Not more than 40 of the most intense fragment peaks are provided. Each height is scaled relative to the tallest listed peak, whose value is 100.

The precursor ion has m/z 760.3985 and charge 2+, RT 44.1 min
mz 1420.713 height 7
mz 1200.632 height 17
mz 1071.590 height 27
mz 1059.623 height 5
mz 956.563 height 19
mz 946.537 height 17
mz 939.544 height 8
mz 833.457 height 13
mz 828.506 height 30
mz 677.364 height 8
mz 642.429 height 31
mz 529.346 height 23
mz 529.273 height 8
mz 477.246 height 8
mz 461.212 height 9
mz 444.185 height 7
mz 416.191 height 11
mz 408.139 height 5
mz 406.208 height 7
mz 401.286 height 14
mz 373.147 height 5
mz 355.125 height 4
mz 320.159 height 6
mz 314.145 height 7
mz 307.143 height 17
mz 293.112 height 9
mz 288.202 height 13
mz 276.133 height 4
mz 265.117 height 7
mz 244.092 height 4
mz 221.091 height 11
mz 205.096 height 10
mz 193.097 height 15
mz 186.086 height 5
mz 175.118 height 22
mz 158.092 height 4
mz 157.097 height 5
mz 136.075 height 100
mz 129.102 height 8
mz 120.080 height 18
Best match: VGYEDQWLQLLR
Match confidence: high, 99%
Runners-up: none found
Chemical formula: C70H106N18O20; Calculated monoisotopic mass: 1518.7831 Da; Error: -0.4 ppm; Share of listed intensity explained: 70%; Bonds covered: 11 of 11; Organism: Homo sapiens; Measured neutral mass: 1518.782 Da; Order not fixed by the main ion series: none
Fragment matches:
mz 1420.713 height 7 annotation y11
mz 1200.632 height 17 annotation y9
mz 1071.590 height 27 annotation y8
mz 1059.623 height 5 annotation ?
mz 956.563 height 19 annotation y7
mz 946.537 height 17 annotation ?
mz 939.544 height 8 annotation y7-NH3
mz 833.457 height 13 annotation ?
mz 828.506 height 30 annotation y6
mz 677.364 height 8 annotation ?
mz 642.429 height 31 annotation y5
mz 529.346 height 23 annotation y4
mz 529.273 height 8 annotation ?
mz 477.246 height 8 annotation ?
mz 461.212 height 9 annotation ?
mz 444.185 height 7 annotation ?
mz 416.191 height 11 annotation ?
mz 408.139 height 5 annotation YED internal
mz 406.208 height 7 annotation ?
mz 401.286 height 14 annotation y3
mz 373.147 height 5 annotation ?
mz 355.125 height 4 annotation ?
mz 320.159 height 6 annotation b3
mz 314.145 height 7 annotation ?
mz 307.143 height 17 annotation ?
mz 293.112 height 9 annotation YE internal
mz 288.202 height 13 annotation y2
mz 276.133 height 4 annotation ?
mz 265.117 height 7 annotation YE-CO internal
mz 244.092 height 4 annotation DQ internal
mz 221.091 height 11 annotation GY internal
mz 205.096 height 10 annotation ?
mz 193.097 height 15 annotation GY-CO internal
mz 186.086 height 5 annotation ?
mz 175.118 height 22 annotation y1
mz 158.092 height 4 annotation y1-NH3
mz 157.097 height 5 annotation b2
mz 136.075 height 100 annotation imm. Y
mz 129.102 height 8 annotation a2
mz 120.080 height 18 annotation ?

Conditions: Material from Homo sapiens was analysed. Sample conditions: run type: fraction series; strain: MHCC97H; material: cells; health: hepatocellular carcinoma; method: Q Exactive, data-dependent LC-MS/MS. Fragmentation = HCD.